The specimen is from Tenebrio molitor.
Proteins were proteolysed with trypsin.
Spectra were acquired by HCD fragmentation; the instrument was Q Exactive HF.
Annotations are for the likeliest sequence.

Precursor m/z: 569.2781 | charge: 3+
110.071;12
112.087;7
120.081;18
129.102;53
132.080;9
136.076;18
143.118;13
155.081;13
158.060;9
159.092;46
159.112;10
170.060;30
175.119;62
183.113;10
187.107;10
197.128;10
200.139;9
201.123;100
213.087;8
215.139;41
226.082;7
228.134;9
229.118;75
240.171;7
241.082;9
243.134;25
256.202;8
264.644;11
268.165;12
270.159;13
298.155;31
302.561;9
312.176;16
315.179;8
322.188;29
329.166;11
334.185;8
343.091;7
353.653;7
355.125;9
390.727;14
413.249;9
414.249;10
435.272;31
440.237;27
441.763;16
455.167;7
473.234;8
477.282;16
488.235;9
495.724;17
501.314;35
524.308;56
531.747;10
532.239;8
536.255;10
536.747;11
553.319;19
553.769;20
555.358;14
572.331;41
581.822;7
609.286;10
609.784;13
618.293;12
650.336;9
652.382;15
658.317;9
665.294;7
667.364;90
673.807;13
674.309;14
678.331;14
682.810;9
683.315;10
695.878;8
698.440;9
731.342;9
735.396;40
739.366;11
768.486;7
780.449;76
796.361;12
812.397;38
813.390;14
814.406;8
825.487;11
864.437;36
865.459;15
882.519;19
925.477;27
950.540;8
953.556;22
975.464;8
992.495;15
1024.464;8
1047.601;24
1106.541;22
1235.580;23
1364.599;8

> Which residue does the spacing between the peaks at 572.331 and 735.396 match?
The gap equals 163.065 and corresponds to tyrosine (Y), which has a residue mass of 163.063.

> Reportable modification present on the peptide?
No, nothing to report.

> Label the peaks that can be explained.
175.119 is y_1, 322.188 is y_2, 435.272 is y_3, 572.331 is y_4, 735.396 is y_5, 864.437 is y_6, 992.495 is y_7, 1106.541 is y_8, 553.769 is y_8++, 1235.580 is y_9, 618.293 is y_9++, 682.810 is y_10++, 536.255 is y_12+++, 229.118 is b_2, 975.464 is y_7-NH3, 488.235 is y_7-NH3++, 609.286 is y_9-H2O++, 609.784 is y_9-NH3++, 673.807 is y_10-H2O++, 674.309 is y_10-NH3++, 201.123 is a_2, 110.071 is imm. H, 112.087 is imm. R-NH3, 120.081 is imm. F, 136.076 is imm. Y, 683.315 is y_10++ M+1

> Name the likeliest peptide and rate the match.
VELEENQEYHLFR
Match confidence: 0.99
Alternatives: none in contention